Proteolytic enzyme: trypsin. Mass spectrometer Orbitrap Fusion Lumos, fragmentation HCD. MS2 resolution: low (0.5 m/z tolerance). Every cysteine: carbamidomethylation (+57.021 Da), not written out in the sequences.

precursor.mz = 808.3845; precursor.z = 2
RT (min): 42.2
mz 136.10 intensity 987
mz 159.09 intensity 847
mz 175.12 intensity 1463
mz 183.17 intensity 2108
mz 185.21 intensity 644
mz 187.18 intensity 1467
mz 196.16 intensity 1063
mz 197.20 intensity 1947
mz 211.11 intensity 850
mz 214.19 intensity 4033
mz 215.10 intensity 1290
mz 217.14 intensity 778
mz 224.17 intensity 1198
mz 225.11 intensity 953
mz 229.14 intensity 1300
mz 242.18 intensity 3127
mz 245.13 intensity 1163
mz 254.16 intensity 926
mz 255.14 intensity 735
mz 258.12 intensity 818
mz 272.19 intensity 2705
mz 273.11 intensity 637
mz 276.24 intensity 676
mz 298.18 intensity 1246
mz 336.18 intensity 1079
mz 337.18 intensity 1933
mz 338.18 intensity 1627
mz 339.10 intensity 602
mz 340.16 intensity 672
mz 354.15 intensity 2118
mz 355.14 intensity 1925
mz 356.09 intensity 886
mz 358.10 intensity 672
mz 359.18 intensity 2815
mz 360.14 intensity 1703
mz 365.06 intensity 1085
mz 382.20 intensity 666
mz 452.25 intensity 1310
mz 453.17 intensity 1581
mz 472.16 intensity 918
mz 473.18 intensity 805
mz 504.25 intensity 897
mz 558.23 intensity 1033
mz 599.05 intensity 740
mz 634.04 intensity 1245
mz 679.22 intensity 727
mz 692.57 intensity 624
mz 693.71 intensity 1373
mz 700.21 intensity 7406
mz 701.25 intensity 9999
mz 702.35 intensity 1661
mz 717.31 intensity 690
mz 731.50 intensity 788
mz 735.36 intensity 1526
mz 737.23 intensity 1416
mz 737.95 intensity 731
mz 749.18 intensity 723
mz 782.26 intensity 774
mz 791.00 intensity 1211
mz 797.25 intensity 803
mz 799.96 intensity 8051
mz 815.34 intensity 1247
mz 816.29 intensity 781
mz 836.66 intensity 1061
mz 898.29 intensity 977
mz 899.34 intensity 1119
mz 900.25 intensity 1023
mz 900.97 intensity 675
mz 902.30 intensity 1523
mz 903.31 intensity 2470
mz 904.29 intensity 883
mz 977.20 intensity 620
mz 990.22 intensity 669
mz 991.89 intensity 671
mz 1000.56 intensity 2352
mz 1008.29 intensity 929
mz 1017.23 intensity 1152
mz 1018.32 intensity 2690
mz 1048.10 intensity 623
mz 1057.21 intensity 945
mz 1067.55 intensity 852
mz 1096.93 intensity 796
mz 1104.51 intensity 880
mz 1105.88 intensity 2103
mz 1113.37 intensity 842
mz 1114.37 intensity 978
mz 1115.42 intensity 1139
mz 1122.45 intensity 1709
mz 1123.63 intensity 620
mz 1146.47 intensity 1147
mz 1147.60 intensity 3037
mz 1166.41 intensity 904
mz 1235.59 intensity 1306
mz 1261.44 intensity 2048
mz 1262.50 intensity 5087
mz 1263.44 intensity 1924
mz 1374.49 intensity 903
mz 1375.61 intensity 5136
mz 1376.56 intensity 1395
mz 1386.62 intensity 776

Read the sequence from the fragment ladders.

The precursor ion (m/z 808.3845, charge 2+) has a neutral mass of 1614.754 Da.

y fragments, read from the C-terminus, starting with one water and one proton (19.018):
y1 175.12: +156.10 = R
y2 272.19: +97.07 = P
y3 359.18: +86.99 = S
y4 472.16: +112.98 = L/I
y6 700.21: +228.05 = possibly D + L/I, or E + V, or M + P, or N + N (order not shown)
y7 815.34: +115.13 = D
y8 902.30: +86.96 = S
y9 1017.23: +114.93 = D
y10 1146.47: +129.24 = E
y11 1261.44: +114.97 = D
y12 1374.49: +113.05 = L/I
Subtract the last y ion from the whole peptide (MH+): 241.27 = possibly K/Q + L/I (order not shown)

b ions in order from the N-terminus, measured from a proton (1.007):
b2 242.18: +241.17 = possibly K/Q + L/I (order not shown)
b ion 599.05: +356.87 = a gap that this step does not resolve

The steps fix <gap 241.17>LDEDSD<gap 228.05>LSPR, where a mass stands for residues that they leave open. L is written for L/I.

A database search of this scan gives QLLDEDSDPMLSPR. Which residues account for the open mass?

QL weighs 241.143, for the gap of 241.17.
PM weighs 228.093, for the gap of 228.05.
The peptide's calculated mass is 1614.756 Da.

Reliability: very high, 99%
Peak identities: 175.12 -> y1, 214.19 -> a2, 224.17 -> b2-18, 242.18 -> b2, 254.16 -> y2-18, 272.19 -> y2, 337.18 -> b3-18, 359.18 -> y3, 452.25 -> b4-18, 453.17 -> b4-17, 472.16 -> y4, 599.05 -> b5, 700.21 -> y6, 815.34 -> y7, 816.29 -> y7 M+1, 898.29 -> b8-18, 899.34 -> b8-17, 902.30 -> y8, 1017.23 -> y9, 1146.47 -> y10, 1261.44 -> y11, 1374.49 -> y12